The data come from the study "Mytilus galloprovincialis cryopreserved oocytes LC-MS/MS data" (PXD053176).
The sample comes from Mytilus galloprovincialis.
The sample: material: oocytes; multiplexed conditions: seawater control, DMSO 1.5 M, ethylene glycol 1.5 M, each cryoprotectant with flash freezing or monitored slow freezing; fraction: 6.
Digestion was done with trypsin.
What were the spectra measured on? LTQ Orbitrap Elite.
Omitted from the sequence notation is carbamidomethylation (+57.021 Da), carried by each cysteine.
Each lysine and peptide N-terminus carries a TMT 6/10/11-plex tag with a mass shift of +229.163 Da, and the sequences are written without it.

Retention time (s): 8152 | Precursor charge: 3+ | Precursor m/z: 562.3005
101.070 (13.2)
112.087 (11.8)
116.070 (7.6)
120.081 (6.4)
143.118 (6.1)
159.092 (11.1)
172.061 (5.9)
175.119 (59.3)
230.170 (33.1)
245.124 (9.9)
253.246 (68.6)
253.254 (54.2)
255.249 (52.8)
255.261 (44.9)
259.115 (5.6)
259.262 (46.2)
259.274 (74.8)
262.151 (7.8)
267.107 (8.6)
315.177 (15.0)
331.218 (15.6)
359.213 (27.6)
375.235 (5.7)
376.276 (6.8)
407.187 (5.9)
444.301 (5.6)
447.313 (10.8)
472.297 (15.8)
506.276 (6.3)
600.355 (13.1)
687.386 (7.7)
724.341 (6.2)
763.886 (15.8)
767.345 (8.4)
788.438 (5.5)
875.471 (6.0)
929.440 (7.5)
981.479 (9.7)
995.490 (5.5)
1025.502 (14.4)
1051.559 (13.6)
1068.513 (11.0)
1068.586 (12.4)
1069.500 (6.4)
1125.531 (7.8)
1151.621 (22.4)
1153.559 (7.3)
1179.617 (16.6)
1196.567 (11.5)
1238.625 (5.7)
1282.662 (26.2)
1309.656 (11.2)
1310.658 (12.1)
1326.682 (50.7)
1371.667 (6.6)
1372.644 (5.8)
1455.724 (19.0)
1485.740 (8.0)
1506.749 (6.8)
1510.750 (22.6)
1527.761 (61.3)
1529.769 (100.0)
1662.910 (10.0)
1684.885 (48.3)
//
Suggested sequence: no confident match
Measured neutral mass: 1683.880 Da